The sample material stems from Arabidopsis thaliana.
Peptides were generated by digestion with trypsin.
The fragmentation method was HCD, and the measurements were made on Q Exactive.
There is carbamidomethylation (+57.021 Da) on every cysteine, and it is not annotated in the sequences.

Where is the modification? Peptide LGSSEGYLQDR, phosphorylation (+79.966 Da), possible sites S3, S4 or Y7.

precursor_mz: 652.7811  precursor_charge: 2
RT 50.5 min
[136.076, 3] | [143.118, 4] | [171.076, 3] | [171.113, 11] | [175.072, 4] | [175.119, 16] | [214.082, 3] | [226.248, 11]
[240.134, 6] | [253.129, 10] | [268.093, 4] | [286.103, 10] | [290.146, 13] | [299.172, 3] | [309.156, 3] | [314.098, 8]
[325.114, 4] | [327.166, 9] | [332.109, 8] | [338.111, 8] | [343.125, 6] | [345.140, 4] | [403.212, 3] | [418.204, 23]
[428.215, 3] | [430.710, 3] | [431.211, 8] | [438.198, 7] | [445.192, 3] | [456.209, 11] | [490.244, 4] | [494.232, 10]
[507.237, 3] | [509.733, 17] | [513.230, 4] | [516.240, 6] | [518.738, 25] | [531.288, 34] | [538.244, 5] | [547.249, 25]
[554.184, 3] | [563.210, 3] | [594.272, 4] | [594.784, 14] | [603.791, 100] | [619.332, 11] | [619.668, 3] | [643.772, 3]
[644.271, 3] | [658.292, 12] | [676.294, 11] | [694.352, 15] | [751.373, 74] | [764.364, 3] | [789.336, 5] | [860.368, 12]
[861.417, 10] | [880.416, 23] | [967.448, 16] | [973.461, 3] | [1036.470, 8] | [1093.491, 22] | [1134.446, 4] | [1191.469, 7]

Judged by b3 at 338.111 and y8 at 967.448, the fit is to S3 and not to S4. Ion evidence (y6 at 751.373, y7 at 880.416 and y8 at 967.448) fits S3, not Y7. LGS[+79.9663]SEGYLQDR, modified at S3.

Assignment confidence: near certain
Matched peaks: {"imm. Y": 136.076, "a2": 143.118, "b2": 171.113, "y1": 175.119, "b3-H3PO4": 240.134, "y2": 290.146, "b4-H3PO4": 327.166, "b3": 338.111, "y3": 418.204, "b5-H3PO4": 456.209, "b6-H3PO4": 513.230, "y9-H3PO4^2": 518.738, "y4": 531.288, "y10-H3PO4^2": 547.249, "b5": 554.184, "precursor-H3PO4^2": 603.791, "precursor-H2O^2": 643.772, "precursor-NH3^2": 644.271, "b7-H3PO4": 676.294, "y5": 694.352, "y6": 751.373, "y7": 880.416, "y8": 967.448, "y9-H3PO4": 1036.470, "y10-H3PO4": 1093.491, "y9": 1134.446, "y10": 1191.469}